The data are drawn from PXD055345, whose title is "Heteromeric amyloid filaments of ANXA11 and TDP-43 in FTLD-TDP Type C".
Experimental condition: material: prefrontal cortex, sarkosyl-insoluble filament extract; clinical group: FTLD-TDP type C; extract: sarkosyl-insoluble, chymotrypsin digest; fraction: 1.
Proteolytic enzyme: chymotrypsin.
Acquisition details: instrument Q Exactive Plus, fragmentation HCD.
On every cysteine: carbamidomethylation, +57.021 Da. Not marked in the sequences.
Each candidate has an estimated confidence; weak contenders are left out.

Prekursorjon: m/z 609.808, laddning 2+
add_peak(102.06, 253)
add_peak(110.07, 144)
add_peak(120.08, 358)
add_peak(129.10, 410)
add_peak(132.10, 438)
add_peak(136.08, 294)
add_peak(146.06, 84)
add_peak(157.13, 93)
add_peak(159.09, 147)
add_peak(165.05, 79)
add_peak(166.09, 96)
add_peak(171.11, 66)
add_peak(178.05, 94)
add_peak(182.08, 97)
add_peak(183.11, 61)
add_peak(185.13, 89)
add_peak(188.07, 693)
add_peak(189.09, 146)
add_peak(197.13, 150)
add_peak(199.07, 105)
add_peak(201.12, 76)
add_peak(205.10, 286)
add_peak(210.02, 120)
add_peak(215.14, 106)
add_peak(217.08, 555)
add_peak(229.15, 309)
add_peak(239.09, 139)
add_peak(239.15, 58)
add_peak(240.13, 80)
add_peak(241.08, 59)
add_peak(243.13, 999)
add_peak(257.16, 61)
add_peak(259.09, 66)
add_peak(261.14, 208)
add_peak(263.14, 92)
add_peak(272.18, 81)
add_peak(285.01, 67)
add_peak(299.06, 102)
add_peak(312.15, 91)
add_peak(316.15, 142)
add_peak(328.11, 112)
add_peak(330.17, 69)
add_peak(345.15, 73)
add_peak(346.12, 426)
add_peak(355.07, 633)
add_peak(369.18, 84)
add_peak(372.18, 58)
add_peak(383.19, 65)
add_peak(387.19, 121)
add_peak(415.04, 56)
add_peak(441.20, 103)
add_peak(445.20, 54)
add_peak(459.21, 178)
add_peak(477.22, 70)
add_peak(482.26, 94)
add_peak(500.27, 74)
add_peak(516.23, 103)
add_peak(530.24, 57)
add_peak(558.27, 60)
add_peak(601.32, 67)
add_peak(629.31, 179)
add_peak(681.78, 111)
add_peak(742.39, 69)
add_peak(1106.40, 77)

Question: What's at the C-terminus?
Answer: It is leucine or isoleucine (L/I).

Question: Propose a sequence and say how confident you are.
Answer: LESEVAISEEL [secure, 99%]

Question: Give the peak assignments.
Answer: [(132.10, "y1"), (261.14, "y2"), (477.22, "y4"), (243.13, "b2"), (330.17, "b3"), (459.21, "b4"), (558.27, "b5"), (629.31, "b6"), (742.39, "b7"), (372.18, "y3-H2O"), (312.15, "b3-H2O"), (441.20, "b4-H2O"), (215.14, "a2"), (601.32, "a6"), (316.15, "SEV internal"), (328.11, "ESE-H2O internal"), (346.12, "ESE internal"), (387.19, "SEVA internal"), (445.20, "ESEV internal"), (102.06, "imm(E)")]

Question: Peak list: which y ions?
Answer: y1, y2 and y4.

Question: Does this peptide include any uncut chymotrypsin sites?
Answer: Number missed: 1, directly after L1.

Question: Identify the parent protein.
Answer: Reticulon-4 (RTN4, Q9NQC3), residues 1077 to 1087.